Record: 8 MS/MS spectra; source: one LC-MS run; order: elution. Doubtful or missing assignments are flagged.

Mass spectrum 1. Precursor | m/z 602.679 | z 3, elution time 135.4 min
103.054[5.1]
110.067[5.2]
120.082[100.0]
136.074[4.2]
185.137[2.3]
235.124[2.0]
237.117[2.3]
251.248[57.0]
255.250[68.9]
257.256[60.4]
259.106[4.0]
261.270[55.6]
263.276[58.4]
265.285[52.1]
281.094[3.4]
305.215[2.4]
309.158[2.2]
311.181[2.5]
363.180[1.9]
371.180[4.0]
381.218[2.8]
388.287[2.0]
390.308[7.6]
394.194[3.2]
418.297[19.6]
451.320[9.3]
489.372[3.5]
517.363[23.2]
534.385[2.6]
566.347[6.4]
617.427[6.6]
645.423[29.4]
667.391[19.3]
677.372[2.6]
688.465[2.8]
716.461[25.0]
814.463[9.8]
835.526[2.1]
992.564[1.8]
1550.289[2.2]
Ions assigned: [(451.320, "y1"), (566.347, "y2"), (667.391, "y3"), (814.463, "y4"), (418.297, "b1"), (517.363, "b2"), (645.423, "b3"), (716.461, "b4"), (992.564, "b6"), (390.308, "a1"), (489.372, "a2"), (617.427, "a3"), (688.465, "a4"), (120.082, "Imm-F"), (305.215, "whole tag")]
Peptide: [+304.2071]-LVQAFQ[+0.9840]FTDK[+304.2071] (probable, 95%)
Explained intensity: 39% | Measured neutral mass: 1805.015 Da

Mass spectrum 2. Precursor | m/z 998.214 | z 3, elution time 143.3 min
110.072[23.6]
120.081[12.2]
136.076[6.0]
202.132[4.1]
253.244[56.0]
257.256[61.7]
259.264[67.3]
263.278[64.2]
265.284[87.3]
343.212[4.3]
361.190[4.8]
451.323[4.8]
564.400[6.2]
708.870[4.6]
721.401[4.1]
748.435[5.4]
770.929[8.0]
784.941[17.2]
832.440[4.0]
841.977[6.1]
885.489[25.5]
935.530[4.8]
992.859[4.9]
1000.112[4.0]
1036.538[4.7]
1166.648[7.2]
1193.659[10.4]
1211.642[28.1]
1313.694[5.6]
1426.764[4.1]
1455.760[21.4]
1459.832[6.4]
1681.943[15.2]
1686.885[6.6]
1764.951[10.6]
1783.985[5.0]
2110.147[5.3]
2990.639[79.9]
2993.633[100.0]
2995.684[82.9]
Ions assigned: [(451.323, "y1"), (564.400, "y2"), (748.435, "b4"), (885.489, "b5"), (1211.642, "b8"), (1455.760, "b10"), (784.941, "b11++"), (1681.943, "b12"), (935.530, "b14++"), (1036.538, "b16++"), (1193.659, "b8-H2O"), (1764.951, "b13-H2O"), (110.072, "Imm-H"), (120.081, "Imm-F")]
Peptide: [+304.2071]-C[+57.0215]IAVHPTQPFILTSSDD[-18.0106]M[+15.9949]LIK[+304.2071] (outside chance, 35%); alternatively [+304.2071]-C[+57.0215]IAVHPTQPFILT[-18.0106]SSDDM[+15.9949]LIK[+304.2071] (outside chance, 25%); alternatively [+304.2071]-C[+57.0215]IAVHPTQPFILTS[-18.0106]SDDM[+15.9949]LIK[+304.2071] (outside chance, 10%); alternatively [+304.2071]-C[+57.0215]IAVHPTQPFILTSS[-18.0106]DDM[+15.9949]LIK[+304.2071] (outside chance, 10%); alternatively anything else (outside chance, 20%)
Same sequence; the site is what is uncertain.
Measured neutral mass: 2991.620 Da

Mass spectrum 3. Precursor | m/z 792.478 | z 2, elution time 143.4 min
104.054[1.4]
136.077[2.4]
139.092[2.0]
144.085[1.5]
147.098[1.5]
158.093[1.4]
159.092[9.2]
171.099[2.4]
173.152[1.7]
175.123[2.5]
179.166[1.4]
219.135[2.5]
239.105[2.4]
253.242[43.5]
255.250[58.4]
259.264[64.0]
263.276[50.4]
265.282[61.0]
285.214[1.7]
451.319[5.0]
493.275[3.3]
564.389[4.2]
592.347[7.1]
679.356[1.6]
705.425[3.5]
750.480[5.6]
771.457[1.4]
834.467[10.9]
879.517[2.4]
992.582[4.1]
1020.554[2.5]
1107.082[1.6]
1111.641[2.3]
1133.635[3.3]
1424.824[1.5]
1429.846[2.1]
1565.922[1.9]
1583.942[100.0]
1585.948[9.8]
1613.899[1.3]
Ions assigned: [(451.319, "y1"), (750.480, "y3"), (879.517, "y4"), (493.275, "b2"), (592.347, "b3"), (705.425, "b4"), (834.467, "b5"), (1020.554, "b6"), (1133.635, "b7"), (1583.942, "prec"), (104.054, "Imm-M"), (159.092, "Imm-W")]
Peptide: [+304.2071]-GMVLEWIK[+304.2071] (favoured, 80%); alternatively anything else (outside chance, 20%)
Measured neutral mass: 1582.941 Da

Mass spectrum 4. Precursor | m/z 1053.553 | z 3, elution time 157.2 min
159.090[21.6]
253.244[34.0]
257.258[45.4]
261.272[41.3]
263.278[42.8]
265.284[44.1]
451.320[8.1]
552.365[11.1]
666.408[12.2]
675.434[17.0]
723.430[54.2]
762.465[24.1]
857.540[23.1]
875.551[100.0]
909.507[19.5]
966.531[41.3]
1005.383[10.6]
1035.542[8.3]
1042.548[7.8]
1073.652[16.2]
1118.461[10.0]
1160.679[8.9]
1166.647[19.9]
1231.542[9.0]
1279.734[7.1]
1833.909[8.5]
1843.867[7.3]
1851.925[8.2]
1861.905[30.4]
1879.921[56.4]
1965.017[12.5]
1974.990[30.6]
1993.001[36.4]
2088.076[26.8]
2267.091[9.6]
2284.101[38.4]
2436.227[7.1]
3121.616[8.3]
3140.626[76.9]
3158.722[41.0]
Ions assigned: [(451.320, "y1"), (552.365, "y2"), (1879.921, "y14"), (1993.001, "y15"), (1279.734, "b9"), (1861.905, "y14-H2O"), (1974.990, "y15-H2O")]
Peptide: IFTGDK[+304.2071]VTLSC[+57.0215]HGNNSLQENSTK[+304.2071] (uncertain, 40%); alternatively [+304.2071]-GIGSVGPRGPPGPPGPQGESRTGPPGSTGSR as its M+1 isotope (outside chance, 5%); alternatively anything else (uncertain, 55%)
The evidence is split between these peptides.
Measured neutral mass: 3157.637 Da

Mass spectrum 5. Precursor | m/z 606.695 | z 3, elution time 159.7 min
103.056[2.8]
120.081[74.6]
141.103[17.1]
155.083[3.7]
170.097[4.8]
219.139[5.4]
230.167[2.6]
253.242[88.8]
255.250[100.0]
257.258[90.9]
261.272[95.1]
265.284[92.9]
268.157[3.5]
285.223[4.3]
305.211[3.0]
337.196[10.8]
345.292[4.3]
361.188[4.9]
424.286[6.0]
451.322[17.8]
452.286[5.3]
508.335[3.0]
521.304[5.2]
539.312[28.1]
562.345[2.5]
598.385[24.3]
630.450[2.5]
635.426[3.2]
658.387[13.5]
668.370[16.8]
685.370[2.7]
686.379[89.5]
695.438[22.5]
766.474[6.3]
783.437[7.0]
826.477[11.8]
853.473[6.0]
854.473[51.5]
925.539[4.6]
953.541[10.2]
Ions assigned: [(451.322, "y1"), (598.385, "y2"), (695.438, "y3"), (766.474, "y4"), (452.286, "b1"), (539.312, "b2"), (686.379, "b3"), (783.437, "b4"), (854.473, "b5"), (953.541, "b6"), (521.304, "b2-H2O"), (668.370, "b3-H2O"), (424.286, "a1"), (658.387, "a3"), (826.477, "a5"), (925.539, "a6"), (120.081, "Imm-F"), (305.211, "whole tag")]
Peptide: [+304.2071]-FSFPAVVAPFK[+304.2071] (secure, 99%)
Explained intensity: 42% | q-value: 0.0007 | Measured neutral mass: 1817.063 Da

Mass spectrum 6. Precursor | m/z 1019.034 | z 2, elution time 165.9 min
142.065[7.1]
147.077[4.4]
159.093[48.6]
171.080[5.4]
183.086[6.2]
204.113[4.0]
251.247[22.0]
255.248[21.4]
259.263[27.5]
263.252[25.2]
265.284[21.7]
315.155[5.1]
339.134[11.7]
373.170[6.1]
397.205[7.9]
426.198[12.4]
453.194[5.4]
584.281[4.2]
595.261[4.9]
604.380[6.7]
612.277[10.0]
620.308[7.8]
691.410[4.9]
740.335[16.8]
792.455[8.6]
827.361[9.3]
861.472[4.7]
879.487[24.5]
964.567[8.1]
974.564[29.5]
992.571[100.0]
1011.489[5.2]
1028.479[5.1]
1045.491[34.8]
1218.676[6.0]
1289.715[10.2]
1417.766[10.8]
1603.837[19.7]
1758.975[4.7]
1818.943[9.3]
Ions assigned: [(620.308, "y5"), (1045.491, "y9"), (604.380, "b2"), (691.410, "b3"), (792.455, "b4"), (879.487, "b5"), (992.571, "b6"), (1218.676, "b8"), (1289.715, "b9"), (1417.766, "b10"), (1603.837, "b11"), (1818.943, "b13"), (1028.479, "y9-NH3"), (861.472, "b5-H2O"), (974.564, "b6-H2O"), (426.198, "PEAQ internal"), (612.277, "PEAQW internal"), (740.335, "PEAQWQ internal"), (159.093, "Imm-W")]
Peptide: [+304.2071]-WLSTSIPEAQWQSSL (secure, 99%)
Explained intensity: 63% | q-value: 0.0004 | Organism: Cricetulus griseus | Measured neutral mass: 2036.053 Da

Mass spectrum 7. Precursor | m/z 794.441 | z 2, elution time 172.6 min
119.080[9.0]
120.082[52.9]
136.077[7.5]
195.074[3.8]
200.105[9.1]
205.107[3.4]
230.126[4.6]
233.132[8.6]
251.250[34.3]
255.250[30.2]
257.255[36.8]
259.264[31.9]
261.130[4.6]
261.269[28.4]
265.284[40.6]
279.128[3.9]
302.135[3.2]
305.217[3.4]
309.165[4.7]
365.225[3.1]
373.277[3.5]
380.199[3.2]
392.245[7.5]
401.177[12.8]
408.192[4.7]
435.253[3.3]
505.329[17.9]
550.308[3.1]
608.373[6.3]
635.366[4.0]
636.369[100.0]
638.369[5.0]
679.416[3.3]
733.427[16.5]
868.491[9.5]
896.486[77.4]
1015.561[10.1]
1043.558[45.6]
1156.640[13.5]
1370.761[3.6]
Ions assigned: [(392.245, "b1"), (505.329, "b2"), (636.369, "b3"), (733.427, "b4"), (896.486, "b5"), (1043.558, "b6"), (1156.640, "b7"), (1370.761, "b9"), (302.135, "y3-NH3"), (608.373, "a3"), (868.491, "a5"), (1015.561, "a6"), (408.192, "PYF internal"), (120.082, "Imm-F"), (136.077, "Imm-Y")]
Peptide: [+304.2071]-SLMPYFLLTQA (secure, 99%)
Explained intensity: 56% | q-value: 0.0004 | Measured neutral mass: 1586.867 Da

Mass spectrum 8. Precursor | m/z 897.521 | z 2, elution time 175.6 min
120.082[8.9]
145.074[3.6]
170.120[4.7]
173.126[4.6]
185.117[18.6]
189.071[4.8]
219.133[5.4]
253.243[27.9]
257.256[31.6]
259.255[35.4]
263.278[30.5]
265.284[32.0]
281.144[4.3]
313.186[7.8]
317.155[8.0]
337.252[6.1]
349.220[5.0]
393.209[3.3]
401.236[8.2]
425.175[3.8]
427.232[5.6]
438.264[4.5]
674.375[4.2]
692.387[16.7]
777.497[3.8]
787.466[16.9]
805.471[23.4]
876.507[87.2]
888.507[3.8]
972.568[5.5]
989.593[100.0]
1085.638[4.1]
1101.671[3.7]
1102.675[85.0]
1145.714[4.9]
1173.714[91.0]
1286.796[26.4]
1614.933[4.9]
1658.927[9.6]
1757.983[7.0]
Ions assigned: [(219.133, "y2"), (692.387, "b5"), (805.471, "b6"), (876.507, "b7"), (989.593, "b8"), (1102.675, "b9"), (1173.714, "b10"), (1286.796, "b11"), (674.375, "b5-H2O"), (787.466, "b6-H2O"), (1658.927, "b15-H2O"), (1145.714, "a10"), (888.507, "prec-H2O++")]
Peptide: [+304.2071]-GSVGSIALLALMGTTV (secure, 99%)
Explained intensity: 62% | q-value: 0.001 | Organism: Cricetulus griseus | Measured neutral mass: 1793.027 Da

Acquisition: Species sampled: Cricetulus griseus. Sample details: run type: fraction series; strain: CHO-K1 GS; material: cells; extract: tryptic peptides, high pH reversed-phase fraction; fraction: fraction 4. Digestion: trypsin. Acquisition instrument: timsTOF Pro.